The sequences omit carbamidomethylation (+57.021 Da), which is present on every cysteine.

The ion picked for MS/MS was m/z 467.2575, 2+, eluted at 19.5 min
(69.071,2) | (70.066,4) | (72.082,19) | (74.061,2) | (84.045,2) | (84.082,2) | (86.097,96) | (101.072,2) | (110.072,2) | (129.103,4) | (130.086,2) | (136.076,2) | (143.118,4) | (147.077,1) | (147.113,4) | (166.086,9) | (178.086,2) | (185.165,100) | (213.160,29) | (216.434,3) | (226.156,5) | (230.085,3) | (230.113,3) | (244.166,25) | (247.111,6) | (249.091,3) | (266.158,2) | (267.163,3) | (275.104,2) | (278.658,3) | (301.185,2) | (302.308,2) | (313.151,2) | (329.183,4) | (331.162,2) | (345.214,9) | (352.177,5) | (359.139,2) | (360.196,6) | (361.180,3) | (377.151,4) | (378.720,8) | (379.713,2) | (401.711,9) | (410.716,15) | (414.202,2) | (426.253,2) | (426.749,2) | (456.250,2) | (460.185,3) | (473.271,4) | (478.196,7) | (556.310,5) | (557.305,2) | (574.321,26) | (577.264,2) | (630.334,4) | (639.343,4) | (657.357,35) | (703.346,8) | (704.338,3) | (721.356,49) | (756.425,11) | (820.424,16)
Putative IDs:
- IVM(+15.99)TQTPK: 0.99
Mods: oxidation on M3
Formula: C40H72N10O13S
Mass error: +0.4 ppm
Intensity explained: 90%
Backbone bonds with an ion: 7 of 7
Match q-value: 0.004
Measured neutral mass: 932.500 Da
Order taken from the database: none
Peak identities:
70.066	immonium P
72.082	immonium V
74.061	immonium T
84.045	immonium Q-NH3
84.082	immonium K-NH3
86.097	immonium L/I
101.072	immonium Q
129.103	y1-H2O
130.086	y1-NH3
147.113	y1
185.165	a2
213.160	b2
226.156	y2-H2O
230.113	internal TQ
244.166	y2
247.111	internal VM(+15.99)
249.091	internal M(+15.99)T
278.658	y5-H2O++
313.151	internal TQT-H2O
329.183	y6-CH4SO++
331.162	internal TQT
345.214	y3
352.177	y6-H2O++
359.139	internal M(+15.99)TQ-H2O
360.196	b3
361.180	y6++
377.151	internal M(+15.99)TQ
378.720	y7-CH4SO++
401.711	y7-H2O++
410.716	y7++
456.250	y4-NH3
473.271	y4
478.196	internal M(+15.99)TQT
556.310	y5-H2O
574.321	y5
657.357	y6-CH4SO
703.346	y6-H2O
721.356	y6
756.425	y7-CH4SO
820.424	y7

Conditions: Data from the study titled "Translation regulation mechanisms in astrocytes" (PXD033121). Biological source: Mus musculus. The protease used was trypsin. MS2 spectra: HCD, acquired on Q Exactive HF.